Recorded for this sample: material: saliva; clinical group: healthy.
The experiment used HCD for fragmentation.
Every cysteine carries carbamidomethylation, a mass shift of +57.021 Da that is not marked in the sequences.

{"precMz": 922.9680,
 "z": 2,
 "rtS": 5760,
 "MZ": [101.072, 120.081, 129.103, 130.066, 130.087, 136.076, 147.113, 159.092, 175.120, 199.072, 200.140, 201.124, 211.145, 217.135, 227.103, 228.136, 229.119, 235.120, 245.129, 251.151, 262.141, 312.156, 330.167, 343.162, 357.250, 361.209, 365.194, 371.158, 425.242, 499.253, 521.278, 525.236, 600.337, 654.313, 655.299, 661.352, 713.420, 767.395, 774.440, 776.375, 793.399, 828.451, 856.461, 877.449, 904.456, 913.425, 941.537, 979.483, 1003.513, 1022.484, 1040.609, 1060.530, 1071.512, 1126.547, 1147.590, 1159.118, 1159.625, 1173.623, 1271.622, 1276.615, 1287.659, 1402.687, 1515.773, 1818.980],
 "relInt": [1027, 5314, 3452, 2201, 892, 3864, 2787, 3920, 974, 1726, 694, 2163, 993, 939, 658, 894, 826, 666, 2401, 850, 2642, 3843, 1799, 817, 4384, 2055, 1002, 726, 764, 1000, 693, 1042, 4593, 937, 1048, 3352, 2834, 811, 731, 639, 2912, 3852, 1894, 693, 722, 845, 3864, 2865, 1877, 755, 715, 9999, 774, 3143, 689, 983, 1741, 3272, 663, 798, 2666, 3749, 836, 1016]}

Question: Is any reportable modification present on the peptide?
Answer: None.

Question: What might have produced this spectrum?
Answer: {"ESLLDNLGNDLSNVVDK": "very high"}

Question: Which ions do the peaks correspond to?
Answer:
- y1 +K, 147.113
- y2 +D, 262.141
- y3 +V, 361.209
- y6 +SNV, 661.352
- y7 +L, 774.440
- y9 +ND, 1003.513
- y10 +G, 1060.530
- y11 +L, 1173.623
- y12 +N, 1287.659
- y13 +D, 1402.687
- y14 +L, 1515.773
- b3 +ESL, 330.167
- b12, 1271.622
- y1-H2O, 129.103
- y1-NH3, 130.087
- b2-H2O, 199.072
- b3-H2O, 312.156
- b4-H2O, 425.242
- b6-H2O, 654.313
- b6-NH3, 655.299
- b7-H2O, 767.395
- internal LDN, 343.162

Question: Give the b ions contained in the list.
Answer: b3 and b12.

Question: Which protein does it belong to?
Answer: BPI fold-containing family A member 2 (BPIFA2, Q96DR5), residues 19 to 35.

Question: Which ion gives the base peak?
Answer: The ion y10 accounts for m/z 1060.530: the last 10 residues (GNDLSNVVDK), charge 1+.

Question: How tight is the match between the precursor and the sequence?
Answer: Since the calculated m/z is 922.9654, the error works out to +2.8 ppm.